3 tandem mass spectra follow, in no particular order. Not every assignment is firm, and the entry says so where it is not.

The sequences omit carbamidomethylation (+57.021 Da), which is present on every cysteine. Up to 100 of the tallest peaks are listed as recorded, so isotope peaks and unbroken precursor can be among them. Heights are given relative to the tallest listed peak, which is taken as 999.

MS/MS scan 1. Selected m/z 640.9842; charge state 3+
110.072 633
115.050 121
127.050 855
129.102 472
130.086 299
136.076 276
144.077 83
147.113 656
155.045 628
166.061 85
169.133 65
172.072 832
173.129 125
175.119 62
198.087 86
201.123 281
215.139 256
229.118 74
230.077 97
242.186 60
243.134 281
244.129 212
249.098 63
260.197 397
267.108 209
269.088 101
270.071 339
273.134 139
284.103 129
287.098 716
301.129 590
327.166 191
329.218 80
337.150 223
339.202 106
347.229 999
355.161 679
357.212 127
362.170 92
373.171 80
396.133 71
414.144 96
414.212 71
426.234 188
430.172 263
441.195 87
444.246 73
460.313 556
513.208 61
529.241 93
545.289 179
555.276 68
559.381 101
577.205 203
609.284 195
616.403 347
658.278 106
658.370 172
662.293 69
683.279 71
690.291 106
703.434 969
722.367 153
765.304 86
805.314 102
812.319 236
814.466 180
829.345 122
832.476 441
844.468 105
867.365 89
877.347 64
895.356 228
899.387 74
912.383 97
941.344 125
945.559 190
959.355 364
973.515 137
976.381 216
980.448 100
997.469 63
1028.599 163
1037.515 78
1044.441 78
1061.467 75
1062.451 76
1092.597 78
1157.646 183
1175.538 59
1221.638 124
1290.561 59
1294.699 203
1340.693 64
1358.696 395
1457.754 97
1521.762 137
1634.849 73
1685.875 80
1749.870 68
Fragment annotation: y1 at 147.113, y2 at 260.197, y3 at 347.229, y4 at 460.313, y5 at 559.381, y6 at 616.403, y7 at 703.434, y8 at 832.476, y9 at 945.559, y10 at 1092.597, y11 at 1221.638, y12 at 1358.696, y13 at 1521.762, y14 at 1634.849, y15 at 1749.870, b2 at 172.072, b3 at 287.098, b7 at 829.345, b8 at 976.381, y1-H2O at 129.102, y1-NH3 at 130.086, y2-H2O at 242.186, y3-H2O at 329.218, y8-H2O at 814.466, y10-CH4SO at 1028.599, y11-CH4SO at 1157.646, y12-CH4SO at 1294.699, y12-H2O at 1340.693, y13-CH4SO at 1457.754, y15-CH4SO at 1685.875, b2-NH3 at 155.045, b3-H2O at 269.088, b3-NH3 at 270.071, b6-NH3 at 683.279, b7-NH3 at 812.319, b8-CH4SO at 912.383, b8-NH3 at 959.355, a2 at 144.077, internal IS-CO at 173.129, internal IS at 201.123, internal IE-CO at 215.139, internal DL at 229.118, internal ND at 230.077, internal IE at 243.134, internal SGV at 244.129, internal HE-H2O at 249.098, internal HE at 267.108, internal YH-CO at 273.134, internal YH at 301.129, internal SGVI at 357.212, internal ESGV at 373.171, internal HEM[+15.9949]-H2O at 396.133, internal HEM[+15.9949] at 414.144, internal LYH at 414.212, internal YHE at 430.172, internal DLYH at 529.241, internal YHEM[+15.9949] at 577.205, imm H at 110.072, imm Y at 136.076
Peptide matches:
1) GNDLYHEM[+15.9949]IESGVISLK: confident, 99%
Cleavage: one end was not made by the enzyme

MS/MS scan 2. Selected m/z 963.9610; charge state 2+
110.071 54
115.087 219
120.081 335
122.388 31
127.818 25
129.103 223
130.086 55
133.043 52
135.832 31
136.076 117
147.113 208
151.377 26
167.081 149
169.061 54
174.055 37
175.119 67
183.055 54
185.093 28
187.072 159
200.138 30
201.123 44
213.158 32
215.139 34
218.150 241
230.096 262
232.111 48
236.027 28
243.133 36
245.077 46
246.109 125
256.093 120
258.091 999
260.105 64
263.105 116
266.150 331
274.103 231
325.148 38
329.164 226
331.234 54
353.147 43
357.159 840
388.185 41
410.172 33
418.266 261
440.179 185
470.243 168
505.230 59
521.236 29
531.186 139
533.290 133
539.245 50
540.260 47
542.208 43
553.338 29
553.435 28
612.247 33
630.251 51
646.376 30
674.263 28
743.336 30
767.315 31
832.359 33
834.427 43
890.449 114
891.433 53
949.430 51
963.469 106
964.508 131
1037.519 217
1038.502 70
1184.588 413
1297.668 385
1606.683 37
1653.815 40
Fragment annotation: y1 at 147.113, y2 at 218.150, y3 at 331.234, y4 at 418.266, y5 at 533.290, y6 at 646.376, y8 at 890.449, y9 at 1037.519, y10 at 1184.588, y11 at 1297.668, y14 at 1653.815, b2 at 187.072, b3 at 274.103, b5 at 531.186, b6 at 630.251, b7 at 743.336, y1-H2O at 129.103, y1-NH3 at 130.086, y2-H2O at 200.138, y2-NH3 at 201.123, b2-H2O at 169.061, b3-H2O at 256.093, b4-H2O at 353.147, b6-H2O at 612.247, a3 at 246.109, internal PCV at 357.159, internal FFD at 410.172, internal PCVL at 470.243, internal FDEL at 505.230, imm F at 120.081, imm C(cam) at 133.043
Peptide matches:
1) [+27.9949]-SASPCVLFFDELDSIAK: probable, 90%

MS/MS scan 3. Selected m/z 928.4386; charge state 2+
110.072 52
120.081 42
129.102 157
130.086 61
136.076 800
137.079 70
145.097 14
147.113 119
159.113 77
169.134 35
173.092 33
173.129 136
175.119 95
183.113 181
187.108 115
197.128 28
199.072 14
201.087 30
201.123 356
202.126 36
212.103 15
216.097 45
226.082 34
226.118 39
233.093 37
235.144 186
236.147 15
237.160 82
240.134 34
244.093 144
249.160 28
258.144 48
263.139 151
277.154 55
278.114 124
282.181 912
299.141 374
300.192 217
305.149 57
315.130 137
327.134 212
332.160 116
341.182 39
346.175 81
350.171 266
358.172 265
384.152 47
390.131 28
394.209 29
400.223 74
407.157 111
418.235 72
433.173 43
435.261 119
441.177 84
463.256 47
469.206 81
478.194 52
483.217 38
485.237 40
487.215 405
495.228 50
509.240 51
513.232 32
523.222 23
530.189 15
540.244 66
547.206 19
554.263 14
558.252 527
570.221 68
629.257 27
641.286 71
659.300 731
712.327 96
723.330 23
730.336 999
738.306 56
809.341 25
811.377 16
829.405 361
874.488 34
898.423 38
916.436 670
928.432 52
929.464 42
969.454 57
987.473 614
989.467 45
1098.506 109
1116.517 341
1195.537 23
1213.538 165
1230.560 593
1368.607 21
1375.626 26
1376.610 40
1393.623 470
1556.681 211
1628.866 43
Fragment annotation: y1 at 147.113, y4 at 358.172, y5 at 487.215, y6 at 558.252, y7 at 659.300, y8 at 730.336, y9 at 829.405, y10 at 916.436, y11 at 987.473, y12 at 1116.517, y13 at 1230.560, y14 at 1393.623, y15 at 1556.681, b2 at 201.123, b3 at 300.192, b4 at 463.256, y1-H2O at 129.102, y1-NH3 at 130.086, y2-NH3 at 187.108, y5-H2O at 469.206, y6-H2O at 540.244, y7-H2O at 641.286, y8-H2O at 712.327, y10-H2O at 898.423, y11-H2O^2+ at 485.237, y12-H2O at 1098.506, y13-NH3 at 1213.538, b2-H2O at 183.113, b3-H2O at 282.181, b6-NH3 at 723.330, a2 at 173.129, a4 at 435.261, internal AT-CO at 145.097, internal AT at 173.092, internal EA at 201.087, internal NE-CO at 216.097, internal NE-H2O at 226.082, internal VY-CO at 235.144, internal ASV-H2O at 240.134, internal NE at 244.093, internal ASV at 258.144, internal VY at 263.139, internal YN at 278.114, internal YY-CO at 299.141, internal NEA at 315.130, internal YY at 327.134, internal SVY-H2O at 332.160, internal SVY at 350.171, internal YNE at 407.157, internal YYN at 441.177, internal YNEA at 478.194, internal SVYY at 513.232, internal YYNE at 570.221, imm Y at 136.076, imm Y isotope at 137.079, b2 isotope at 202.126, internal VY-CO isotope at 236.147
Peptide matches:
1) ISVYYNEASVATAEN[-17.0265]GGK: possible, 60%

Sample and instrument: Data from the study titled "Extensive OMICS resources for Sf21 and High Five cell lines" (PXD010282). Organisms in this study: Spodoptera frugiperda and Trichoplusia ni. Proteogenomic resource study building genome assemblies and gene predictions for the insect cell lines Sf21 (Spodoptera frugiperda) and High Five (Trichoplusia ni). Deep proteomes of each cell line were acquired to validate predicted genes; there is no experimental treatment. Proteins were proteolysed with trypsin. Note that fragments of known charge are reported as if singly charged.